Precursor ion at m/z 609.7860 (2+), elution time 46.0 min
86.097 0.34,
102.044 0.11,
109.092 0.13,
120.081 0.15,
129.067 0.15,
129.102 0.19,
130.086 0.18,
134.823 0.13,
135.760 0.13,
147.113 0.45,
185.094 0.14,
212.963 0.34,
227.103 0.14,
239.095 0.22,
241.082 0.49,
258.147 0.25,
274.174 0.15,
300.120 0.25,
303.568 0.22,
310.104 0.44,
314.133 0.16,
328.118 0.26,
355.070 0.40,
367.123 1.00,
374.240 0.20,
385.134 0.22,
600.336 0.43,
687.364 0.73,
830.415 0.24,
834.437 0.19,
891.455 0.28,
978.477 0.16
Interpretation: [+27.9949]-DPSGFSPEVQK
Certainty: very likely, 90%
Molecular formula: C53H79N13O20 | Calculated monoisotopic mass: 1217.5564 Da | Share of listed intensity explained: 71% | Backbone bonds with an ion: 7 of 10 | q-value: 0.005 | Protein: Retinol-binding protein 4 (RBP4, P18902) | Location: 140-150 | Protein's organism: Bos taurus | Order taken from the database: D1-P2, P7-E8, V9-Q10
Annotated peaks:
86.097 0.34 <none>,
102.044 0.11 <none>,
109.092 0.13 <none>,
120.081 0.15 <F immonium>,
129.067 0.15 <none>,
129.102 0.19 <y1-18>,
130.086 0.18 <y1-17>,
134.823 0.13 <none>,
135.760 0.13 <none>,
147.113 0.45 <y1>,
185.094 0.14 <internal PS>,
212.963 0.34 <none>,
227.103 0.14 <internal PE>,
239.095 0.22 <none>,
241.082 0.49 <b2>,
258.147 0.25 <y2-17>,
274.174 0.15 <none>,
300.120 0.25 <a3>,
303.568 0.22 <none>,
310.104 0.44 <b3-18>,
314.133 0.16 <internal SPE>,
328.118 0.26 <b3>,
355.070 0.40 <none>,
367.123 1.00 <b4-18>,
374.240 0.20 <y3>,
385.134 0.22 <b4>,
600.336 0.43 <y5>,
687.364 0.73 <y6>,
830.415 0.24 <none>,
834.437 0.19 <y7>,
891.455 0.28 <y8>,
978.477 0.16 <y9>

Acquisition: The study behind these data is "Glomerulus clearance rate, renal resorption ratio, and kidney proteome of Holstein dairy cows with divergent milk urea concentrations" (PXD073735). organism=Bos taurus. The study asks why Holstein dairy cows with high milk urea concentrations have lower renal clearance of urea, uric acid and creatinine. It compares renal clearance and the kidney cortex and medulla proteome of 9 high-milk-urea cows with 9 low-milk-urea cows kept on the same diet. The proteins had been digested by trypsin. Acquisition instrument: Q Exactive HF.